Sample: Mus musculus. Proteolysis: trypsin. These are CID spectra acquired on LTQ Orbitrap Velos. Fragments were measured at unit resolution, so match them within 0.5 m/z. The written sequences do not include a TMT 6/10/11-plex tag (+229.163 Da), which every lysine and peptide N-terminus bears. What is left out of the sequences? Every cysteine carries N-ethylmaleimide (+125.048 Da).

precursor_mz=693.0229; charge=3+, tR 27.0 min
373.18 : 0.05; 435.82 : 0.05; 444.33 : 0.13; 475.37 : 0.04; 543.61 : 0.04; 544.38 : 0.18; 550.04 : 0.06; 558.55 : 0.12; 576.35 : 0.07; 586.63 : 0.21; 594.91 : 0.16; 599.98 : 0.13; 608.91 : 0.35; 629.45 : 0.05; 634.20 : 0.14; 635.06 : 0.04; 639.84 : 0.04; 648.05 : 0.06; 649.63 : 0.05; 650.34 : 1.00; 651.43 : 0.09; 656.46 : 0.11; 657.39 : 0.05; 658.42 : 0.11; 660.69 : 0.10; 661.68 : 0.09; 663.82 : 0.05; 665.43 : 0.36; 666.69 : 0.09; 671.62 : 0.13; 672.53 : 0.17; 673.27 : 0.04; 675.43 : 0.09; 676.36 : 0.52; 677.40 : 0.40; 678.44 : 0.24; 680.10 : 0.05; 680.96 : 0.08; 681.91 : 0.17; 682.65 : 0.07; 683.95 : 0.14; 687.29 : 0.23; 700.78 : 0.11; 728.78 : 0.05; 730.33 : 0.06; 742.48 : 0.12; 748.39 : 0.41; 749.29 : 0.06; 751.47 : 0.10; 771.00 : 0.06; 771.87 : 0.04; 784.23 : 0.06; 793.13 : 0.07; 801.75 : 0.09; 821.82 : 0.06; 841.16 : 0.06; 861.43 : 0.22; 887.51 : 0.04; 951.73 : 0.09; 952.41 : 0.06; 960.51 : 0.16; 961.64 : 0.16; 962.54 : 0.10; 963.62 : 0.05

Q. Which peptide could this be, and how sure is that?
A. RTSAQNCTLATTWNR
Probability: 99%

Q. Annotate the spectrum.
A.
444.33 → b6++
475.37 → y3
558.55 → b7++
576.35 → y4
599.98 → b8-H2O++
608.91 → b8++
656.46 → b9-H2O++
665.43 → b9++
687.29 → parent-H2O+++
700.78 → b10++
730.33 → y6-H2O
742.48 → b11-H2O++
748.39 → y6
749.29 → y6 isotope
751.47 → b11++
861.43 → y7
887.51 → b6

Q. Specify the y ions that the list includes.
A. y3, y4, y6 and y7.

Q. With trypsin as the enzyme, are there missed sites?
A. 1; cleavage was missed after R1.